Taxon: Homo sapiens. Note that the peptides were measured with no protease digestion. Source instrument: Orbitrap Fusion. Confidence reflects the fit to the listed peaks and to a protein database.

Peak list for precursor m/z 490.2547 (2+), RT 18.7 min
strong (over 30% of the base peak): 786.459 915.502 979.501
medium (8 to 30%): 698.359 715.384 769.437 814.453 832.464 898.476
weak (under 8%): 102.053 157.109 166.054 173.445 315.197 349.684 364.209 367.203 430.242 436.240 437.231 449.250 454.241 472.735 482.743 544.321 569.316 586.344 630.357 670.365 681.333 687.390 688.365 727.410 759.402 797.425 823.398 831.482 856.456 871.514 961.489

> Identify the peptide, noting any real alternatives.
RATTREVM[Oxidation]
How sure: firm

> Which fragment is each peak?
786.459 -> a7; 979.501 -> parent; 698.359 -> b6-NH3; 715.384 -> b6; 814.453 -> b7; 687.390 -> a6; 759.402 -> y7-CH4SO; 569.316 -> b5-NH3; 586.344 -> b5; 166.054 -> y1; 797.425 -> b7-NH3; 349.684 -> b6-NH3^2; 688.365 -> y6-CH4SO; 823.398 -> y7; 430.242 -> b4

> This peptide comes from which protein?
E3 ubiquitin-protein ligase listerin (LTN1, O94822), residues 1629 to 1636.

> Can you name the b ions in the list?
b4, b5, b6 and b7.

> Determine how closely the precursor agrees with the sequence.
Using the theoretical m/z of 490.2531, one obtains an error of +3.2 ppm.

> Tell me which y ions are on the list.
y1 and y7.